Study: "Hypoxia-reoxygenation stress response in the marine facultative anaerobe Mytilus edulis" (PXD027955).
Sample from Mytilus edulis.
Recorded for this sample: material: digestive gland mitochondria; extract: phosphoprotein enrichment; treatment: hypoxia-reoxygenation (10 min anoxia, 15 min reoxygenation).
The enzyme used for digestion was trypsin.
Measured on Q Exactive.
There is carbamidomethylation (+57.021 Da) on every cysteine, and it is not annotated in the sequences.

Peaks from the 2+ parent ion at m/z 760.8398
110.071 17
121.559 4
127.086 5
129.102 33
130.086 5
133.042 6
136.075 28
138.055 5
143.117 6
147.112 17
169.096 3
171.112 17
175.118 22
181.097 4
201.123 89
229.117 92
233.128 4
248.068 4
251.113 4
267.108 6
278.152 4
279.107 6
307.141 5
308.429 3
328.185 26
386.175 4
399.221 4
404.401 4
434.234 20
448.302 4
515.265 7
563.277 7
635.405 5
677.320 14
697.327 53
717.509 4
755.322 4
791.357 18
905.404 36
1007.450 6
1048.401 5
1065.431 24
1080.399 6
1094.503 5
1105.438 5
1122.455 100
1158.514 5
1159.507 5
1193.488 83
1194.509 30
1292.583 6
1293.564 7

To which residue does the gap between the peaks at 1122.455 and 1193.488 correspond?
The gap is 71.033, which matches alanine (A), residue mass 71.037.

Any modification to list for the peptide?
Negative.

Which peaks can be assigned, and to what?
175.118 = y1 +R | 434.234 = y4 +STA | 563.277 = y5 +E | 677.320 = y6 +N | 791.357 = y7 +N | 905.404 = y8 +N | 1065.431 = y9 +C | 1122.455 = y10 +G | 1193.488 = y11 +A | 229.117 = b2 +DI | 328.185 = b3 +V | 399.221 = b4 +A | 1048.401 = y9-NH3 | 1105.438 = y10-NH3 | 201.123 = a2 | 143.117 = VA-CO internal | 171.112 = VA internal | 133.042 = immonium C(cam)

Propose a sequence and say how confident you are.
  DIVAGCNNNESTAR: 99%

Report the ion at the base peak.
It is y10 at m/z 1122.455: the last 10 residues (GCNNNESTAR), charge 1+.

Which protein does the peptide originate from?
CUE domain-containing protein (MEDL_47760, A0A8S3TN77), residues 153 to 166 (other genes whose proteins hold it: 1).

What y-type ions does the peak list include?
y1, y4, y5, y6, y7, y8, y9, y10 and y11.